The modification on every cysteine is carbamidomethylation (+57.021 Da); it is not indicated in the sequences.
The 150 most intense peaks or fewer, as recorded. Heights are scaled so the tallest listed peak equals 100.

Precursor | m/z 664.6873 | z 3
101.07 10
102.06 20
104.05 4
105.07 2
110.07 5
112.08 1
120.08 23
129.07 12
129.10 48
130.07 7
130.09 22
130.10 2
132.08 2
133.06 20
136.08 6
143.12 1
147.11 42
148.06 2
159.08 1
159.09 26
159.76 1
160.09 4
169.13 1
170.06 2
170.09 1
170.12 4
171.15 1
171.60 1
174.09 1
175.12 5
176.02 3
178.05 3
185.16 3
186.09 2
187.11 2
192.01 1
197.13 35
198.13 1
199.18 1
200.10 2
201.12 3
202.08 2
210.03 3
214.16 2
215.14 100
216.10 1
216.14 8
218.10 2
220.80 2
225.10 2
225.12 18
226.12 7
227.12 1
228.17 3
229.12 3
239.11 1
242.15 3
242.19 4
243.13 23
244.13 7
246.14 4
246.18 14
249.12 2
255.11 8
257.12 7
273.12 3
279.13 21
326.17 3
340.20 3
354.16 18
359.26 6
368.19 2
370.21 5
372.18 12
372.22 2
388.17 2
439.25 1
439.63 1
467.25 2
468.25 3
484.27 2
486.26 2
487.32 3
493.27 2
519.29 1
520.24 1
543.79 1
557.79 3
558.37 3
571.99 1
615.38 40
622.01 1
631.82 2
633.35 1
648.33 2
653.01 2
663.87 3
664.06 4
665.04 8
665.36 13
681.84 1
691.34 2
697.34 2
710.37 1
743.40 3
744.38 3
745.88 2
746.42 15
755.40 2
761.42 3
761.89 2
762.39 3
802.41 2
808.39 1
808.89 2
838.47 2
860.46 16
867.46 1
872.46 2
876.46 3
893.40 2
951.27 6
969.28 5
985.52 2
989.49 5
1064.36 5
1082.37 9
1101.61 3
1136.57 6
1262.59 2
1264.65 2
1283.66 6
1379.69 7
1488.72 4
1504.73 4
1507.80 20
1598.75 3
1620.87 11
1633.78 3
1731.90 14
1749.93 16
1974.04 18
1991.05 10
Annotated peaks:
- y1 +K, 147.11
- y2 +V, 246.18
- y3 +L, 359.26
- y4 +Q, 487.32
- y5 +A, 558.37
- y6 +G, 615.38
- y7 +M, 746.42
- y8 +N, 860.46
- y9 +E, 989.49
- y10 +F, 1136.57
- y11 +K, 1264.65
- y12 +D, 1379.69
- y13 +K, 1507.80
- y14 +L, 1620.87
- y15 +E, 1749.93
- b2 +EI, 243.13
- b3 +E, 372.18
- b14, 1633.78
- y1-H2O, 129.10
- y1-NH3, 130.09
- y9-H2O++, 486.26
- y12-NH3++, 681.84
- y13-NH3++, 745.88
- y15-H2O, 1731.90
- b2-H2O, 225.12
- b3-H2O, 354.16
- b4-H2O, 467.25
- b6-H2O, 710.37
- b7-H2O, 838.47
- b8-H2O, 985.52
- b8-H2O++, 493.27
- b9-H2O++, 557.79
- b13-NH3, 1488.72
- b13-H2O++, 744.38
- b14-H2O++, 808.39
- b14-NH3++, 808.89
- a1, 102.06
- a2, 215.14
- internal GA, 129.07
- internal AQ, 200.10
- internal QL-CO, 214.16
- internal QL, 242.15
- internal LK, 242.19
- internal KD, 244.13
- internal GAQ, 257.12
- internal GAQL, 370.21
- internal KDK, 372.22
- internal MGAQ, 388.17
- internal DKFE, 520.24
- imm Q, 101.07
- imm M, 104.05
- imm F, 120.08
- y1-H2O isotope, 130.10
- a2 isotope, 216.14
Leading candidate: EIELKDKFENMGAQLVK - 0.99
Mods: none
Chemical formula: C88H146N22O28S
Monoisotopic mass: 1991.0398 Da
Intensity explained: 62%
Cleavages seen: 15 of 16
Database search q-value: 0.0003
Measured neutral mass: 1991.040 Da
Stretches of unproven order: E1-I2

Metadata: The enzyme used for digestion was trypsin. Data acquired on Orbitrap Fusion. The peak lists were processed by MaxQuant, which moves fragments of known charge to their 1+ m/z.